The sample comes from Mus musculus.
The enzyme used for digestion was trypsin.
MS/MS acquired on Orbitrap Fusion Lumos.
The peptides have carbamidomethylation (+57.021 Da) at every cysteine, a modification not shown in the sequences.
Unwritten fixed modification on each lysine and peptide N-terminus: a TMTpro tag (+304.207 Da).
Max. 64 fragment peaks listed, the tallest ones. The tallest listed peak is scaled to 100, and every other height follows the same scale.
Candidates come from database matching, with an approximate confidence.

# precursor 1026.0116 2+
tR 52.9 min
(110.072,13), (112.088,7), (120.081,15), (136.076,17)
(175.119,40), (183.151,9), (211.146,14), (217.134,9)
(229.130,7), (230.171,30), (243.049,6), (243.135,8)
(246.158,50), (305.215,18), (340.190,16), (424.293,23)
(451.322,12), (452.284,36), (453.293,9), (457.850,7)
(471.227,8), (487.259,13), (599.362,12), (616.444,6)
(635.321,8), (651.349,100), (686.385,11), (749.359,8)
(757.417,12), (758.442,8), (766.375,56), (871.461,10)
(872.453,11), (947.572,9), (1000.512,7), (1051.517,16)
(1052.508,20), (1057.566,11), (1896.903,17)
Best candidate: FFSANEGLDDYLEAR (0.99)
Modified residues: only the fixed ones | Calculated monoisotopic mass: 2049.9968 Da | Precursor error: +5.8 ppm | Explained intensity: 66% | Bonds covered: 10 of 14 | Organism: Mus musculus | Order taken from the database: G7-D9, Y11-E13
Assignments:
112.09	imm. R-NH3
120.08	imm. F
136.08	imm. Y
175.12	y1
229.13	y2-NH3
243.14	int LE
246.16	y2
305.22	whole tag
424.29	a1
452.28	b1
599.36	b2
651.35	y5
686.39	b3
749.36	y6-NH3
757.42	b4
766.38	y6
871.46	b5
1000.51	b6
1051.52	y9